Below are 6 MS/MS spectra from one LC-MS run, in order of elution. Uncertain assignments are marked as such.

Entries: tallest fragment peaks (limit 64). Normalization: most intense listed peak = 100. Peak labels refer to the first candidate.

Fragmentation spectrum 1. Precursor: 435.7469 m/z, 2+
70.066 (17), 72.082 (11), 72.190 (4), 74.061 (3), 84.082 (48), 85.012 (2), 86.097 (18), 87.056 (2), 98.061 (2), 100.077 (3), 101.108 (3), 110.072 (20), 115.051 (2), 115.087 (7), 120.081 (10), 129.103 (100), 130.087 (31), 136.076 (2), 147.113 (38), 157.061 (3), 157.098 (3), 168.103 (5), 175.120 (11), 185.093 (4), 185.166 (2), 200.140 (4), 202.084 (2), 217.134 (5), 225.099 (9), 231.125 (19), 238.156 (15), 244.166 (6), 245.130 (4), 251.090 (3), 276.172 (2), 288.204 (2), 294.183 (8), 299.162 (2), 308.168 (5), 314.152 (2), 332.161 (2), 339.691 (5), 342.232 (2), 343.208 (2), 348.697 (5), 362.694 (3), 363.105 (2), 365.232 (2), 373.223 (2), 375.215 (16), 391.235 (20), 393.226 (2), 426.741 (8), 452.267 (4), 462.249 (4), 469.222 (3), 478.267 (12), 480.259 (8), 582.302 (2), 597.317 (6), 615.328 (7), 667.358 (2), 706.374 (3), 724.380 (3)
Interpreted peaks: y1 (147.113) | y2 (294.183) | y3 (391.235) | y4 (478.267) | y5 (615.328) | y5 2+ (308.168) | b3 (393.226) | b4 (480.259) | b6 (724.380) | b6 2+ (362.694) | y1-H2O (129.103) | y1-NH3 (130.087) | y2-H2O (276.172) | y3-H2O (373.223) | y4-NH3 2+ (231.125) | y5-H2O (597.317) | y5-H2O 2+ (299.162) | b2-H2O (238.156) | b3-H2O (375.215) | b4-H2O (462.249) | b6-H2O (706.374) | a1 (100.077) | a3 (365.232) | a4 (452.267) | p-H2O 2+ (426.741) | internal SP-CO (157.098) | internal SP (185.093) | internal PF-CO (217.134) | internal HS (225.099) | internal PF (245.130) | internal SPF-H2O (314.152) | internal SPF (332.161) | internal HSPF (469.222) | immonium P (70.066) | immonium V (72.082) | immonium K-NH3 (84.082) | immonium K (101.108) | immonium H (110.072) | immonium F (120.081)
Likeliest peptide: [Formyl]-VKHSPFK
Reliability: 80%

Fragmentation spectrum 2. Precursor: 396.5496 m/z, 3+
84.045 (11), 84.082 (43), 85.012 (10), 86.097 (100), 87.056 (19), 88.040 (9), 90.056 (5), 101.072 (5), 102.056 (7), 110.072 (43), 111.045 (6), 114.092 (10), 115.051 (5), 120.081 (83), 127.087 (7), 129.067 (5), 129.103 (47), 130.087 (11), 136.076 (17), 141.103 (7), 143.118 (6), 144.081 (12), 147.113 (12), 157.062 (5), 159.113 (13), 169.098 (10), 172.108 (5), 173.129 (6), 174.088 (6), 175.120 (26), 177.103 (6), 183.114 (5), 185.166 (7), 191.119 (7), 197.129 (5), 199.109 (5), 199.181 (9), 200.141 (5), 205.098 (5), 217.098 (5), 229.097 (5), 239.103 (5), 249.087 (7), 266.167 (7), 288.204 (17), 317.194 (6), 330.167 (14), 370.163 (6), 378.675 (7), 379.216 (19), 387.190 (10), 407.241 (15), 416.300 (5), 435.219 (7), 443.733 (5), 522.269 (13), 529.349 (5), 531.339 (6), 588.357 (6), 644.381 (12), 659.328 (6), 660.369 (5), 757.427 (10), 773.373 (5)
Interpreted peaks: y1 (175.120) | y2 (288.204) | y3 (416.300) | y4 2+ (266.167) | y5 (660.369) | y6 (757.427) | y6 2+ (379.216) | y3-NH3 2+ (200.141) | a1 (87.056) | immonium E-H2O (84.045) | immonium K-NH3 (84.082) | immonium L/I (86.097) | immonium D (88.040) | immonium E (102.056) | immonium F (120.081)
Likeliest peptide: NPAFPEDKIR picked at isotope +1
Reliability: 85%
Calculated monoisotopic mass: 1185.6142 Da
Matched intensity: 45%
Bonds covered: 6 of 9

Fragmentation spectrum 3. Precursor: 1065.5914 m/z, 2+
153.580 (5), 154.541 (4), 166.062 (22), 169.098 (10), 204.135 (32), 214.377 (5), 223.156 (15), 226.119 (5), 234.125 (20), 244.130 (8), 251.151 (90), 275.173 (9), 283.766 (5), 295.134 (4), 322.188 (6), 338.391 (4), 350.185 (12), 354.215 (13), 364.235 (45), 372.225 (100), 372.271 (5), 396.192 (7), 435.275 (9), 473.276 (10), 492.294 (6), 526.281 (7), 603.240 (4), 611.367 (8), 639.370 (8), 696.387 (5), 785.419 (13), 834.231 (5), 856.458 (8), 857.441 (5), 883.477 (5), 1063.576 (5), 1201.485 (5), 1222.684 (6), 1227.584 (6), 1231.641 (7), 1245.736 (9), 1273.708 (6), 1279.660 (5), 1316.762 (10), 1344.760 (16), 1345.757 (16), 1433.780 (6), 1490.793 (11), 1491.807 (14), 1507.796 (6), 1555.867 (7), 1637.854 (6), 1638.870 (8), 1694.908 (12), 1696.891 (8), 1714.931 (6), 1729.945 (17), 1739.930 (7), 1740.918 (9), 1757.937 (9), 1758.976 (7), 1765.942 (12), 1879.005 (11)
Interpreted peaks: y2 (204.135) | y3 (275.173) | y4 (372.225) | y5 (473.276) | y8 (785.419) | y9 (856.458) | y12 (1222.684) | y14 (1433.780) | y15 (1490.793) | y16 (1637.854) | y17 (1694.908) | y18 (1765.942) | y18 2+ (883.477) | y19 (1879.005) | b2 (251.151) | b3 (364.235) | b4 (435.275) | b5 (492.294) | b6 (639.370) | b7 (696.387) | b10 (1063.576) | b12 (1273.708) | b13 (1344.760) | b15 (1555.867) | b17 (1757.937) | y4-H2O (354.215) | b16-H2O (1638.870) | b17-H2O (1739.930) | b17-NH3 (1740.918) | a2 (223.156) | a6 (611.367) | a13 (1316.762) | a17 (1729.945) | internal AP (169.098) | internal PAG (226.119) | internal HIA (322.188) | b13 isotope (1345.757) | y15 isotope (1491.807)
Likeliest peptide: IHIAGFGPNRPIAPNTTPAGK picked at isotope +1
Reliability: 99%
Calculated monoisotopic mass: 2128.1542 Da
Matched intensity: 76%
Bonds covered: 15 of 20
Source protein: Flagellar motor rotation protein MotB (MotB, Q1PZJ0)

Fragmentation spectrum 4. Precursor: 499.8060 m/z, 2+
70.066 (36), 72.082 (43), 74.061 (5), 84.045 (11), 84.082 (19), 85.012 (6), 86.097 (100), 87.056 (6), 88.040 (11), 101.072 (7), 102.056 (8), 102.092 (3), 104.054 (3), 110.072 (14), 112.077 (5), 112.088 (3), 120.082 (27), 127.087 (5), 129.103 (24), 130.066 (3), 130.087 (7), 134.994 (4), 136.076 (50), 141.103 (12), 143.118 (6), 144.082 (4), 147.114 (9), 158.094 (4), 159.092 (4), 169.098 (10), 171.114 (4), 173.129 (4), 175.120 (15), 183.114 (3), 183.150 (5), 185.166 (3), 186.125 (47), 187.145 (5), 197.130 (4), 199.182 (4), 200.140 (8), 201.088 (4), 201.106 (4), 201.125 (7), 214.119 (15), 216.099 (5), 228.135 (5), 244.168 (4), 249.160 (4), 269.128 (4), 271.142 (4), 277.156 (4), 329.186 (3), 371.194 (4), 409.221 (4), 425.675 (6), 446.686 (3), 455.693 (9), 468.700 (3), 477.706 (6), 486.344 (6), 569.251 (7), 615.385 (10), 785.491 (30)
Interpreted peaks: none
Likeliest peptide: unassigned

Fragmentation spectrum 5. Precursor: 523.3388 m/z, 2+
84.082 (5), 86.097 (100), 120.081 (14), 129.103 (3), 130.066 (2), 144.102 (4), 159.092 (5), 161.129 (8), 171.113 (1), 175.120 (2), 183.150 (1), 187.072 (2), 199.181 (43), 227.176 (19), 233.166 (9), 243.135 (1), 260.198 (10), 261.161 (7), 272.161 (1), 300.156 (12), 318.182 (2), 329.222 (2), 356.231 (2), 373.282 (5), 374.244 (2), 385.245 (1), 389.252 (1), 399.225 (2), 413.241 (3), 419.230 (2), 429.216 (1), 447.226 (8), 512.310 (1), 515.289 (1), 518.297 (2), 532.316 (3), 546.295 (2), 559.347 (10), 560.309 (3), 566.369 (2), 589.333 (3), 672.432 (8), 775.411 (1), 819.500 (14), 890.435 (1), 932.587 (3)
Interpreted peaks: none
Likeliest peptide: unassigned

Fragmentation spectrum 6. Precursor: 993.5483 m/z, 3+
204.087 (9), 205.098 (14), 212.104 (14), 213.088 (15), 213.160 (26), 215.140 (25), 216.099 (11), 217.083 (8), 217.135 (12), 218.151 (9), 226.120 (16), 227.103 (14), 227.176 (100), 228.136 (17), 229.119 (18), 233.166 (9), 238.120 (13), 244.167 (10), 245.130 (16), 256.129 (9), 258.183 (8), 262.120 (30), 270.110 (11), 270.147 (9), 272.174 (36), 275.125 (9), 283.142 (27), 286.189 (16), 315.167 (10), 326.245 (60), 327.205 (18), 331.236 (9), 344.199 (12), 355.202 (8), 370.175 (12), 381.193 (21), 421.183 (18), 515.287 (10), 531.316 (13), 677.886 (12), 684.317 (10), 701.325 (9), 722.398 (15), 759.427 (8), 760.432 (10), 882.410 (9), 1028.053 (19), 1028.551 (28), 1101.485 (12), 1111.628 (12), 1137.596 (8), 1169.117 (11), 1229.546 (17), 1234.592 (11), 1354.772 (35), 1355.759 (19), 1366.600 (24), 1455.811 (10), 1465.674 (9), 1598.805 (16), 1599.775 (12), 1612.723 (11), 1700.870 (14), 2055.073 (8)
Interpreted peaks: y2 (218.151) | y3 (331.236) | y5 (531.316) | y7 (759.427) | y12 (1354.772) | y12 2+ (677.886) | y13 (1455.811) | y19 (2055.073) | y19 2+ (1028.053) | y22 2+ (1169.117) | b2 (227.176) | b3 (326.245) | internal SPA-H2O (238.120) | internal SPA (256.129) | internal PAN (283.142) | internal INS (315.167) | internal VIN (327.205) | internal PTGV (355.202) | internal NSPA (370.175) | y7 isotope (760.432) | y19 2+ isotope (1028.551)
Likeliest peptide: IIVINSPANPTGVMNTPQELKDIAELAK picked at isotope +2
Reliability: 85%
Calculated monoisotopic mass: 2975.6002 Da
Matched intensity: 41%
Bonds covered: 10 of 27

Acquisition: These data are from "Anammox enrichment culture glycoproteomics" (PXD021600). The study's record names Candidatus Kuenenia stuttgartensis and Candidatus Brocadia sapporoensis. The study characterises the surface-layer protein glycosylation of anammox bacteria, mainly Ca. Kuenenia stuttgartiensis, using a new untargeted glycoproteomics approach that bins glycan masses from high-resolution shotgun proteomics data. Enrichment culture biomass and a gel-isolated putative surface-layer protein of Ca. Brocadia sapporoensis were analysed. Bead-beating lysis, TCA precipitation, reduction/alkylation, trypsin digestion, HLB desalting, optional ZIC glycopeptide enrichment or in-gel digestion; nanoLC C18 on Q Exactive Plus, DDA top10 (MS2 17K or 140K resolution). Digestion of the proteins employed trypsin. The experiment used HCD for fragmentation.